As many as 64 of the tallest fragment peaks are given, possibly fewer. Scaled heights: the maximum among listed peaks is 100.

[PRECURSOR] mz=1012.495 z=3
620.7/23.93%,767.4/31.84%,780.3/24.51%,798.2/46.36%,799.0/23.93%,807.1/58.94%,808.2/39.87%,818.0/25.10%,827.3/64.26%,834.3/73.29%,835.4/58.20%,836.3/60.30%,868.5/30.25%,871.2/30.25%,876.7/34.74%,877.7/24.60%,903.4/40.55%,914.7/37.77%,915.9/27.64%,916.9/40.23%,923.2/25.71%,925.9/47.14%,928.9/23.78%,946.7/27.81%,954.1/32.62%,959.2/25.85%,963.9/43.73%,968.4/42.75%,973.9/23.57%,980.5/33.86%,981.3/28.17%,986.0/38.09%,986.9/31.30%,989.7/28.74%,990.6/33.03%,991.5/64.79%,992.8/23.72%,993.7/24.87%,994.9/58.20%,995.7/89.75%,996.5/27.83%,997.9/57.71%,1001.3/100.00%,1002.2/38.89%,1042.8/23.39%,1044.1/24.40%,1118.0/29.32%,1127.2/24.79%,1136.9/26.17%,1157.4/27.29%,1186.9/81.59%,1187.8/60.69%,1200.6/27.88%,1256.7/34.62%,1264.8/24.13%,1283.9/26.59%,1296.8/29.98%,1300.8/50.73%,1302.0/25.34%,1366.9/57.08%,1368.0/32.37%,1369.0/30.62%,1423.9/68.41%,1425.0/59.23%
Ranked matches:
1. LTHTGPGVLSM(ox)ANAGPNTNGSQFFLC(cam)TVK, probability 0.99
Mods: oxidation on M11 and carbamidomethylation on C26
Explained intensity: 33%
Backbone bonds with an ion: 12 of 28
Explained peaks:
y5	620.7
y14^2+	807.1
b17^2+	818.0
y16^2+	871.2
b9	876.7
b9 iso1	877.7
y7	914.7
y7 iso1	915.9
b19^2+	925.9
b20^2+	954.1
y18^2+	963.9
b21^2+	997.9
y8	1042.8
y10 or y22^2+	1186.9
y11	1300.8
y11 iso1	1302.0
b14	1366.9
b14 iso1	1368.0
b15	1423.9
b15 iso1	1425.0

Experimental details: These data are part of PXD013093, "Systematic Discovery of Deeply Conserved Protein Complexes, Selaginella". Species: Selaginella moellendorffii. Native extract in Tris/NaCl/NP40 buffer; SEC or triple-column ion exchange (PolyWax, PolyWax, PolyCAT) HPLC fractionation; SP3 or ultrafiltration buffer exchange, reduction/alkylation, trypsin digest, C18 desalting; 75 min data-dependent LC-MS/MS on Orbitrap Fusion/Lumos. Sample details: run type: fraction series; material: green tissue; extract: native protein extract, size exclusion chromatography; fraction: SEC fraction 30. enzyme=trypsin. Measured on Orbitrap Fusion Lumos. Fragment masses are of low resolution, good to about 0.5 m/z.